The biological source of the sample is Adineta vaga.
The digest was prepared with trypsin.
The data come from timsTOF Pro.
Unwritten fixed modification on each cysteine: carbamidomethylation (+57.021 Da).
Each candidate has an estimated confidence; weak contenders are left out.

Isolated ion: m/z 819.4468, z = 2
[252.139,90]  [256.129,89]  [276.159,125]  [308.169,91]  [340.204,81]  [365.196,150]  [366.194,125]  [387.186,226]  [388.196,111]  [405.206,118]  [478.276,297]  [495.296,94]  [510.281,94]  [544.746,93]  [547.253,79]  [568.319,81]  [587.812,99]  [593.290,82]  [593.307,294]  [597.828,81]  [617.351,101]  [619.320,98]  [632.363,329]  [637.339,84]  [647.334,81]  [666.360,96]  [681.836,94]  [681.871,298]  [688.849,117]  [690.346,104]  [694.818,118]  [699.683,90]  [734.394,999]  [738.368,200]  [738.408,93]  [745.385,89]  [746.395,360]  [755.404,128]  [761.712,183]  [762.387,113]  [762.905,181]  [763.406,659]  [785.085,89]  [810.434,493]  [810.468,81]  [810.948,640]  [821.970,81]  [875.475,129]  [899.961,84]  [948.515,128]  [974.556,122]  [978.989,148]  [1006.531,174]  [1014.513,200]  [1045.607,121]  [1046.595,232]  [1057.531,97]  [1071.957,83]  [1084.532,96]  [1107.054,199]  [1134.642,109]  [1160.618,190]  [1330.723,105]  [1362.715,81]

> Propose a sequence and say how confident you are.
IGHGIDAVKDKVEEK 0.99

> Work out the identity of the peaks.
m/z 734.39: y13^2
m/z 763.41: b8
m/z 810.95: prec-17^2
m/z 810.43: prec-18^2
m/z 746.40: b14^2
m/z 632.36: y5
m/z 681.87: b13^2
m/z 478.28: b5
m/z 593.31: b6
m/z 387.19: y3-18
m/z 1160.62: y10
m/z 762.91: y14^2
m/z 1006.53: b10
m/z 365.20: b4
m/z 875.48: y7
m/z 276.16: y2
m/z 974.56: y8
m/z 1045.61: y9
m/z 405.21: y3
m/z 1134.64: b11
m/z 1330.72: y12
m/z 617.35: b12^2
m/z 308.17: b3
m/z 745.39: b8-18
m/z 1362.72: b13

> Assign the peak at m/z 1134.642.
m/z 1134.642: b11, the first 11 residues (IGHGIDAVKDK), charge 1+.